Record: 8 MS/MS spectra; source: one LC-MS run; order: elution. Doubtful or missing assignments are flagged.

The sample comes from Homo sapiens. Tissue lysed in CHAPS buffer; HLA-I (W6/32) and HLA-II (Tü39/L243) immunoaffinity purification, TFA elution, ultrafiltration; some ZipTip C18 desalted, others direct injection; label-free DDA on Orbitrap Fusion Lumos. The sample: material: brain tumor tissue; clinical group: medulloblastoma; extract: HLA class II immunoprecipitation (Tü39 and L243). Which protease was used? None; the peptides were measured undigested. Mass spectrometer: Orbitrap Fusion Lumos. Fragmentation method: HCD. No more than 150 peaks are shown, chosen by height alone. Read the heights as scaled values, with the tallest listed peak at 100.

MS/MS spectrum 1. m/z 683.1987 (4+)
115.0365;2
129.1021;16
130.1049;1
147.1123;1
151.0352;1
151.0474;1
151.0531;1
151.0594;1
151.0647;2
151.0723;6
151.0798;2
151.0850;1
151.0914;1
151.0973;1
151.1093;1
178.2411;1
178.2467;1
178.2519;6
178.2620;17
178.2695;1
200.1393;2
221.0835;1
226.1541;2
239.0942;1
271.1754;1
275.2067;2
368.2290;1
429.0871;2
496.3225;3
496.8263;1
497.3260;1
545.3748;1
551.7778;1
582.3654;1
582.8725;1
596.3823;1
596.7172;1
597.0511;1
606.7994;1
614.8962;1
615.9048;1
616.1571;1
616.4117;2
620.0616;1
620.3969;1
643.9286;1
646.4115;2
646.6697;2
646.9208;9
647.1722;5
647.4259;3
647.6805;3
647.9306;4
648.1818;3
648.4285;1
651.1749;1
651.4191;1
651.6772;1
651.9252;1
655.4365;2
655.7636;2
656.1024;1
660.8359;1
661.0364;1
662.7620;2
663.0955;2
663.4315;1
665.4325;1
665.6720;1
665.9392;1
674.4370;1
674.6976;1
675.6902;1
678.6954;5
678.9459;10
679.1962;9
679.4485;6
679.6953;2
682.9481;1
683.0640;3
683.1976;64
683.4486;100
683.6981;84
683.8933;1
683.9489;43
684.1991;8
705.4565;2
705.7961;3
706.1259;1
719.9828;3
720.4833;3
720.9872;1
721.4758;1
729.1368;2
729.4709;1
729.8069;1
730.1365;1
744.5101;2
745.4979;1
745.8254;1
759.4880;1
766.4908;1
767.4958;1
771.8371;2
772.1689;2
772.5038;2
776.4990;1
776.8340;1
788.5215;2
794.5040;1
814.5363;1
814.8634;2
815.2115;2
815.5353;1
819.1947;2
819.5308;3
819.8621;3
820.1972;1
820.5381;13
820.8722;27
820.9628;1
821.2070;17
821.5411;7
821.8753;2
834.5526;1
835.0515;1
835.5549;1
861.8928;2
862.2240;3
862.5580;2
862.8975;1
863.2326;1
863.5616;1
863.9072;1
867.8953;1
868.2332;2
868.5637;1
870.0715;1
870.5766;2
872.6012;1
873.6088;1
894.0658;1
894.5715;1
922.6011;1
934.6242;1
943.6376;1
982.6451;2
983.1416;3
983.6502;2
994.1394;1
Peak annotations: none
Call: unknown
Measured neutral mass: 2728.766 Da

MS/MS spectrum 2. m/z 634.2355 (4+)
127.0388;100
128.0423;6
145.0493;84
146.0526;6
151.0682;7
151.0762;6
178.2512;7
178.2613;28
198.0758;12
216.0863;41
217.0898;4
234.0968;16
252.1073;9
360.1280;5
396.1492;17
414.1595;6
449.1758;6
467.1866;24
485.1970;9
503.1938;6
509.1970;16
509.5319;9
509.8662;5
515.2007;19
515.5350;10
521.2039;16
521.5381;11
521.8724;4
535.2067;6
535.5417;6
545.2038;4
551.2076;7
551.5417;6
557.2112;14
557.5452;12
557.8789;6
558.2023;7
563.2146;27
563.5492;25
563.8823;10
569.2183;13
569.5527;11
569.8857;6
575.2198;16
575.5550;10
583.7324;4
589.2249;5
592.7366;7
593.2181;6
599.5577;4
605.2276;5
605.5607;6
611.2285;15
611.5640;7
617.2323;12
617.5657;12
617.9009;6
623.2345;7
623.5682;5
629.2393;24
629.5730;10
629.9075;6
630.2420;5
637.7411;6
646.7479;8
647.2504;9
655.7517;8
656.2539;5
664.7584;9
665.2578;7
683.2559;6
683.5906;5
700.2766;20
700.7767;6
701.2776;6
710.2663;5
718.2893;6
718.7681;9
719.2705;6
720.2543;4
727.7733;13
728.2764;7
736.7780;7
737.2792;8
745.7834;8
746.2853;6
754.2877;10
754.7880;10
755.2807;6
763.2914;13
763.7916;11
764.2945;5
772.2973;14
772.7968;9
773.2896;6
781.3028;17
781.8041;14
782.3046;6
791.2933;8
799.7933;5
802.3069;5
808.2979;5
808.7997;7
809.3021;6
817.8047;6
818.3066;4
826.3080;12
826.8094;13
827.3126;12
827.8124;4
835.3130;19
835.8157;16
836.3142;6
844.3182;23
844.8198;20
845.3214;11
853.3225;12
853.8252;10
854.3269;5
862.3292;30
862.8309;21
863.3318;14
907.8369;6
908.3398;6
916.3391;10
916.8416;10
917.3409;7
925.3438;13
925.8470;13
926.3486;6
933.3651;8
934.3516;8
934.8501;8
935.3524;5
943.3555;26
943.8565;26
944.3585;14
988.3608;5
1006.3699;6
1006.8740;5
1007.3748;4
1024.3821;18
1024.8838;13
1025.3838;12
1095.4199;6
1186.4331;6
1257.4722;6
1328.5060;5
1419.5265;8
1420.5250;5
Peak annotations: none
Call: no confident match
Measured neutral mass: 2532.913 Da

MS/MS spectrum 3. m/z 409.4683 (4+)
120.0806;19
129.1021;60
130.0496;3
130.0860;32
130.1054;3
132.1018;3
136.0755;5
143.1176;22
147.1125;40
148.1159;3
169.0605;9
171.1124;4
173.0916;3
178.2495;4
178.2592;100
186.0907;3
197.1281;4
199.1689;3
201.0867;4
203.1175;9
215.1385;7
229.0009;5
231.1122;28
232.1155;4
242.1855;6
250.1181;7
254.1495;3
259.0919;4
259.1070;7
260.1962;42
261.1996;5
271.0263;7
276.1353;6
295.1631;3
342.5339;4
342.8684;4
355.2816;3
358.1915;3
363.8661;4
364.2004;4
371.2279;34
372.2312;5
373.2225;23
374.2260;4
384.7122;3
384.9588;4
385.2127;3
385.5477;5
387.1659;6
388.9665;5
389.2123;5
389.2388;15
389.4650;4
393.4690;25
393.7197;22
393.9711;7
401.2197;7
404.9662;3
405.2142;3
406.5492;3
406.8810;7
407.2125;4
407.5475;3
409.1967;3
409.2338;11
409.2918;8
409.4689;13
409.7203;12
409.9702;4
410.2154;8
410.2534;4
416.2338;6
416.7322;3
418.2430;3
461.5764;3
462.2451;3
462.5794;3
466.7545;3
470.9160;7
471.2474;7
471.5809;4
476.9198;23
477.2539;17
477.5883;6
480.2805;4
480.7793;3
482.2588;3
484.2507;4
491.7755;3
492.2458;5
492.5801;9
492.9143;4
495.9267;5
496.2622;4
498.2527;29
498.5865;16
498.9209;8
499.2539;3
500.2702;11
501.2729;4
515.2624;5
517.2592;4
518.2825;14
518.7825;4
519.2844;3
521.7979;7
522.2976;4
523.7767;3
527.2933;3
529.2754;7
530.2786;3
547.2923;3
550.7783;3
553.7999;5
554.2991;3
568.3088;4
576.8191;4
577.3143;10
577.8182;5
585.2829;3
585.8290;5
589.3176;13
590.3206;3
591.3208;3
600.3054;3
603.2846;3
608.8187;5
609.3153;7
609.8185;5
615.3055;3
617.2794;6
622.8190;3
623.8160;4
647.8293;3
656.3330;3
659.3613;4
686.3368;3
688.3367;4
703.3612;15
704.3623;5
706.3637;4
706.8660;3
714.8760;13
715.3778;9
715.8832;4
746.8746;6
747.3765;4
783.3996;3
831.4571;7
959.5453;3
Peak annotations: none
Call: unidentified
Measured neutral mass: 1633.844 Da

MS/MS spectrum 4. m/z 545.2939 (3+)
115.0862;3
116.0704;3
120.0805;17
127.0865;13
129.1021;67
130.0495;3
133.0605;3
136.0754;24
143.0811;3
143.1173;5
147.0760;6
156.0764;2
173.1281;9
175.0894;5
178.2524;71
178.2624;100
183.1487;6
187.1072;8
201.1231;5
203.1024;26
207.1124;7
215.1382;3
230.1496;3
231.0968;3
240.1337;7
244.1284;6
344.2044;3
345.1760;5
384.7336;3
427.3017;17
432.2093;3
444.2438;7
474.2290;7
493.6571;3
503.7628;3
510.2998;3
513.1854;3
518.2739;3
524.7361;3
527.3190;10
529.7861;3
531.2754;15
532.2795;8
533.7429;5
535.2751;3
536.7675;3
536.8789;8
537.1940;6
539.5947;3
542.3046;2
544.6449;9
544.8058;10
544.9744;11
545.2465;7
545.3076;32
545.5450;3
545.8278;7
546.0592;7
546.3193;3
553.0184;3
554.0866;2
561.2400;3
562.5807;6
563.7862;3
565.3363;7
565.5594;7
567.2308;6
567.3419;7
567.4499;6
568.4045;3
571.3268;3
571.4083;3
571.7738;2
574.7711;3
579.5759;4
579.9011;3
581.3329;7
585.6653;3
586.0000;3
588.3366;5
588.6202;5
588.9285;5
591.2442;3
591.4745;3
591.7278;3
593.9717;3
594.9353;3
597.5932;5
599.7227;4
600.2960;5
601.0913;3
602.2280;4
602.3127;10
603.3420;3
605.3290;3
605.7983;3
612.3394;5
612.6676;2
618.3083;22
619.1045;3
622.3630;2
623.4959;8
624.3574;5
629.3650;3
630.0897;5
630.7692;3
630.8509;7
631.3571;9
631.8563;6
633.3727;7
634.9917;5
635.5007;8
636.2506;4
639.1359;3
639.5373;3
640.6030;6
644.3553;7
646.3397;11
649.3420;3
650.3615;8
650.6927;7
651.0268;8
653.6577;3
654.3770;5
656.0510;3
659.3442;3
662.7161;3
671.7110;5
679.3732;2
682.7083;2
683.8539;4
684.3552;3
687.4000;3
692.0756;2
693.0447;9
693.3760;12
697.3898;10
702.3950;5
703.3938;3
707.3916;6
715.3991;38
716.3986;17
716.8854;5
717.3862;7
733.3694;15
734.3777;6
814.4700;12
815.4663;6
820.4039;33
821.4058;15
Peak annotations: none
Call: not identified
Measured neutral mass: 1632.860 Da

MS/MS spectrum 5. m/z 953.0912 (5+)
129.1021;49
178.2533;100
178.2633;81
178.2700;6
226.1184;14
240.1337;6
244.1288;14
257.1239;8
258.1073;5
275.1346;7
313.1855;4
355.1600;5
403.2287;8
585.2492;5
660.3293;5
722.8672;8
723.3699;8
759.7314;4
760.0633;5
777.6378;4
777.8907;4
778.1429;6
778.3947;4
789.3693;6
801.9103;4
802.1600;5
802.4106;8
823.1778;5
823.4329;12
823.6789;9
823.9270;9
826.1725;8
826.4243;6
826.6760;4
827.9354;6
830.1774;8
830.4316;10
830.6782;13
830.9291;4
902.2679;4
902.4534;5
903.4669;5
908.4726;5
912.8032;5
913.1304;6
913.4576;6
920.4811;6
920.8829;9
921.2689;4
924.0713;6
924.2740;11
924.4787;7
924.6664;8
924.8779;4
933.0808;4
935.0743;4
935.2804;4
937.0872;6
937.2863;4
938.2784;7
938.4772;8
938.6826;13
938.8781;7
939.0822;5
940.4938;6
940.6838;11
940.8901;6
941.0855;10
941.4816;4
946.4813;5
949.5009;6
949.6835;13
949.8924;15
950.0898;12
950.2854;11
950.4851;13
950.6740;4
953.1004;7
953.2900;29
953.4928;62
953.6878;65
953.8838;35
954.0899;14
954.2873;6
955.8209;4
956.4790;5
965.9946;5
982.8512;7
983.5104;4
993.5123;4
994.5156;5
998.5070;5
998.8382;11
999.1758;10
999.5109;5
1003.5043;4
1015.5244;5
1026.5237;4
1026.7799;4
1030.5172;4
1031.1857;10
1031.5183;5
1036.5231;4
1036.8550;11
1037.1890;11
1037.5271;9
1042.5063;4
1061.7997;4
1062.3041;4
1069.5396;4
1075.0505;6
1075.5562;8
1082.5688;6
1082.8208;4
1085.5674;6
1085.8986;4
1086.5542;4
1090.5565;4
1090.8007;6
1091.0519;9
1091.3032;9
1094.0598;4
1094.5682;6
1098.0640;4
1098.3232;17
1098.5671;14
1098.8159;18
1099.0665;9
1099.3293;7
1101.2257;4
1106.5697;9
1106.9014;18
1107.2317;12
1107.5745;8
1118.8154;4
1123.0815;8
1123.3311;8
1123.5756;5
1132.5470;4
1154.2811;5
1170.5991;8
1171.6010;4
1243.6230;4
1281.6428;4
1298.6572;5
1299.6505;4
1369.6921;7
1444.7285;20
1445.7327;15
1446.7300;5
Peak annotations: none
Call: not identified
Measured neutral mass: 4760.420 Da

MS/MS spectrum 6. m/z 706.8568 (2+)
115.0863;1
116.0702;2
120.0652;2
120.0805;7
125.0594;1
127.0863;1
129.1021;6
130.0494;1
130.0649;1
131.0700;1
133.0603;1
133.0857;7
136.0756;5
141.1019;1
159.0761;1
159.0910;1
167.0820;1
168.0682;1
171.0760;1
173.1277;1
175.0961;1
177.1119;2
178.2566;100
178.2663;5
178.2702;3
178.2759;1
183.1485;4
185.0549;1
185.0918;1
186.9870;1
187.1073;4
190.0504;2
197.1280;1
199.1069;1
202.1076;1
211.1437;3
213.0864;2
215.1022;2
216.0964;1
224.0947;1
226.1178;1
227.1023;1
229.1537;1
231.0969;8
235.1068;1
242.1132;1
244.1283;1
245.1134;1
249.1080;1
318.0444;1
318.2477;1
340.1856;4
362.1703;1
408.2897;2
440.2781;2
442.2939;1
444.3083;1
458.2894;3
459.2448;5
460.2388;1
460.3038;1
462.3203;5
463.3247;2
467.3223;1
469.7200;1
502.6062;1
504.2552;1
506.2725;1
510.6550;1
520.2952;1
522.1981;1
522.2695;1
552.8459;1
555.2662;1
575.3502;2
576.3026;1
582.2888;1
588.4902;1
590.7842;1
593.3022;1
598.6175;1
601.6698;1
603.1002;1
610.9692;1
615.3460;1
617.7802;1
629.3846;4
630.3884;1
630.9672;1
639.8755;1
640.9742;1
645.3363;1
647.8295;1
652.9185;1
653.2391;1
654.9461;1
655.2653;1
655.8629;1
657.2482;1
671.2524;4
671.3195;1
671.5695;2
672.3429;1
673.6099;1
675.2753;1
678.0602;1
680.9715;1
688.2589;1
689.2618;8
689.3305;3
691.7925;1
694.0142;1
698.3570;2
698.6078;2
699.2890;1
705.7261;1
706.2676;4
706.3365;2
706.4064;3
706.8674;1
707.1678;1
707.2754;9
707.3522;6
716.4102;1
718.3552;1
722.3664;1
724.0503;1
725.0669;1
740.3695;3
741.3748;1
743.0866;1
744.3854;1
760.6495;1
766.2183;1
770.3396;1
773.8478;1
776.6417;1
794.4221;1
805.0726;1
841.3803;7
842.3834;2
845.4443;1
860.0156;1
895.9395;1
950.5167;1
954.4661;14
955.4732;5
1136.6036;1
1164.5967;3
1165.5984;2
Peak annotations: {"120.0652": "y1 +T", "249.1080": "y2 +E", "459.2448": "y4 +PI", "215.1022": "b2 +DV", "362.1703": "b3 +F", "770.3396": "b7", "841.3803": "b8 +A", "954.4661": "b9 +I", "1164.5967": "b11 +PI", "231.0969": "y2-H2O", "187.1073": "a2", "1136.6036": "a11", "340.1856": "int PIE", "506.2725": "int PSHAI", "120.0805": "imm. F", "842.3834": "b8 M+1", "955.4732": "b9 M+1", "1165.5984": "b11 M+1"}
Call: DVFSPSHAIPIET
P(correct): 90%
Matched intensity: 20% | Taxon: Homo sapiens | Measured neutral mass: 1411.699 Da

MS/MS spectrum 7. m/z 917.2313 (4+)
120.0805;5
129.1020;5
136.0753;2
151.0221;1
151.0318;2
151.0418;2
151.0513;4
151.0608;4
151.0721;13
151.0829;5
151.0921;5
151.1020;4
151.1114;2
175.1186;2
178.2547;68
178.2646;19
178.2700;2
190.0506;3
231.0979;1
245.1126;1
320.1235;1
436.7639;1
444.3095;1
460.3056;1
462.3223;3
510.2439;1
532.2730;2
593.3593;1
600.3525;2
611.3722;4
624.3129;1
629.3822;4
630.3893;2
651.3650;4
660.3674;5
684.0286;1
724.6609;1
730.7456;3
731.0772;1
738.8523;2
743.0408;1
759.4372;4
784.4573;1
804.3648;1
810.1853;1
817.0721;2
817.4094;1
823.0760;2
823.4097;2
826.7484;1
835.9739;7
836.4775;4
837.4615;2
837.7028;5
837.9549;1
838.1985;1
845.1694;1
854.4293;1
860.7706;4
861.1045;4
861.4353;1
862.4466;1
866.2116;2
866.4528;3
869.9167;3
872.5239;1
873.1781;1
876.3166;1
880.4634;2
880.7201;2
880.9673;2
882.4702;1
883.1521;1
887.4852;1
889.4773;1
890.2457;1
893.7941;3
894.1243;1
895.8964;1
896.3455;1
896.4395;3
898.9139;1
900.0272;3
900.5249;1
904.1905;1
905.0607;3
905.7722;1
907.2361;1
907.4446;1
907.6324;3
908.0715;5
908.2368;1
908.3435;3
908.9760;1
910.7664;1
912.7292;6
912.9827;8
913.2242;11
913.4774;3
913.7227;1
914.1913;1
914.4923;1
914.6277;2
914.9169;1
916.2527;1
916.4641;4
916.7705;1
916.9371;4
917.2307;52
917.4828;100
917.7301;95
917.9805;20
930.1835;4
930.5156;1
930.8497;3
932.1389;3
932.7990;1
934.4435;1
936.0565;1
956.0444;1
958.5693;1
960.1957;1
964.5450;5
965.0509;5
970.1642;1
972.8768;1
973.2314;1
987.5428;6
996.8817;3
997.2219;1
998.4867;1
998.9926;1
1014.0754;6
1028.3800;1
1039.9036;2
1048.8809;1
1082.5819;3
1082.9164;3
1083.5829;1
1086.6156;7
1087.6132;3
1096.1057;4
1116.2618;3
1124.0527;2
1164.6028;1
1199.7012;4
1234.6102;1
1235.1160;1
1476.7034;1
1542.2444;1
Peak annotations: none
Call: not identified
Measured neutral mass: 3664.896 Da

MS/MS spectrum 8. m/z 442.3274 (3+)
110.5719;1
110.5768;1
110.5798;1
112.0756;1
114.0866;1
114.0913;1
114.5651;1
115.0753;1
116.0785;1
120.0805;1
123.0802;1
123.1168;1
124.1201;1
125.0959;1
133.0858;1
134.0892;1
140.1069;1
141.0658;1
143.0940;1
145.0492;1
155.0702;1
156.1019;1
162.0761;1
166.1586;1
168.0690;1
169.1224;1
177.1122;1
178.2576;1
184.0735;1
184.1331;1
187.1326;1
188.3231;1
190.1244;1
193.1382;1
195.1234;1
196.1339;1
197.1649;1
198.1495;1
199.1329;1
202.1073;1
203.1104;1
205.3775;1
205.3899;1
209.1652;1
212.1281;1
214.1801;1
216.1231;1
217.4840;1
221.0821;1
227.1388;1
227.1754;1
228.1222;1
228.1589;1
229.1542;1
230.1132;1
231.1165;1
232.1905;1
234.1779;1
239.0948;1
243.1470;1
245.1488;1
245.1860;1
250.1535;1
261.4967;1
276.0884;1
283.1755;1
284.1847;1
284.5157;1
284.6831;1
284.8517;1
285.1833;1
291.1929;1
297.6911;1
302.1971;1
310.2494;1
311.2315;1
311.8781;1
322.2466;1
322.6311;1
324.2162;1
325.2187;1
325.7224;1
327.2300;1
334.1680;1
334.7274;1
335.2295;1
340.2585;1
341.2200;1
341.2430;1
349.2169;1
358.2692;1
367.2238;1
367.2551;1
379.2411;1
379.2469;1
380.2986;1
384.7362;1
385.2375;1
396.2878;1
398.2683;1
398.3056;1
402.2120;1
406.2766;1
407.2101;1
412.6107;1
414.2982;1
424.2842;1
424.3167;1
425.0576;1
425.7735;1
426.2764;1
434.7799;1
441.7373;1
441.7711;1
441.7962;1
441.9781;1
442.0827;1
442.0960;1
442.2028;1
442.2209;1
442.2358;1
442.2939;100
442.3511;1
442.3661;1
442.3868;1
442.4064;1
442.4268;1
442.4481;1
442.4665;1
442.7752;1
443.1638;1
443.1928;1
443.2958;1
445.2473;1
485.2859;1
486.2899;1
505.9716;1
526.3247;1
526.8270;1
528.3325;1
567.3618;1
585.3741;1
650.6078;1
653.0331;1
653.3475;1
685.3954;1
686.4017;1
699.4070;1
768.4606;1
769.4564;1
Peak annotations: none
Call: unidentified
Measured neutral mass: 1323.960 Da